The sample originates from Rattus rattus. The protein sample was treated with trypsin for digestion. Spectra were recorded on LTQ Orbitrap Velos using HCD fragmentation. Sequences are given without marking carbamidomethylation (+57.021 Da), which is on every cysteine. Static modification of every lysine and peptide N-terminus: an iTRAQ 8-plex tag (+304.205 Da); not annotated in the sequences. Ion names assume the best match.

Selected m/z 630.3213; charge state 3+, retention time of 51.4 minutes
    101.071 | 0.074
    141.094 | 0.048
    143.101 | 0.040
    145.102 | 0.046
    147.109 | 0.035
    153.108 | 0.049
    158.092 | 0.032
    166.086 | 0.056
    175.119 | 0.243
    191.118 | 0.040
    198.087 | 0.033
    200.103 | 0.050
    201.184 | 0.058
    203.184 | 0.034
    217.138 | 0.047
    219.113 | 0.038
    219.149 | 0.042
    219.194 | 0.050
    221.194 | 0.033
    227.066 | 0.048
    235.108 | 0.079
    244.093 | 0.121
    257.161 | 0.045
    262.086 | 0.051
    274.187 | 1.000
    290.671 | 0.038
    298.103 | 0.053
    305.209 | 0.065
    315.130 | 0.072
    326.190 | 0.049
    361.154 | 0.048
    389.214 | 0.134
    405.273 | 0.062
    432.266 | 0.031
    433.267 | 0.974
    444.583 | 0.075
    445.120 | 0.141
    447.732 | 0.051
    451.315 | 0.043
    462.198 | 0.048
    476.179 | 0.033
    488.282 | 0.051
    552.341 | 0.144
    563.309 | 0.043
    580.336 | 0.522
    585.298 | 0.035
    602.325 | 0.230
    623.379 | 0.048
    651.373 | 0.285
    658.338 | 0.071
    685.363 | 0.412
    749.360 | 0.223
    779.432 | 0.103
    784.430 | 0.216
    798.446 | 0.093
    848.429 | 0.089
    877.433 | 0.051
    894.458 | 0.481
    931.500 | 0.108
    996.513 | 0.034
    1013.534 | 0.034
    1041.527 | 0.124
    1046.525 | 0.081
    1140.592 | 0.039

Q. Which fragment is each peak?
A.
101.071 imm. Q
158.092 y1-NH3
175.119 y1
191.118 internal-FA-CO
200.103 internal-AQ
219.113 internal-FA
244.093 internal-QD
257.161 y2-NH3
262.086 internal-M(ox)N
274.187 y2
305.209 intact tag
315.130 internal-AQD
361.154 internal-VM(ox)N
389.214 y3
405.273 a1
433.267 b1
462.198 internal-FAQD
476.179 internal-M(ox)NVD
488.282 y4
552.341 a2
563.309 b2-NH3
580.336 b2
585.298 y5-NH3
602.325 y5
623.379 a3
651.373 b3
685.363 y6-CH4SO
749.360 y6
779.432 b4
784.430 y7-CH4SO
848.429 y7
877.433 b5-NH3
894.458 b5
931.500 y8-CH4SO
1013.534 a6
1041.527 b6
1046.525 y9-CH4SO
1140.592 b7

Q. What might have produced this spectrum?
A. QFAQDFVM(ox)NVDVR
ID confidence: very high

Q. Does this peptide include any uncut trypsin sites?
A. No missed cleavages.

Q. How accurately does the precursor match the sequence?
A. Calculated m/z 630.3225 implies an error of -1.9 ppm.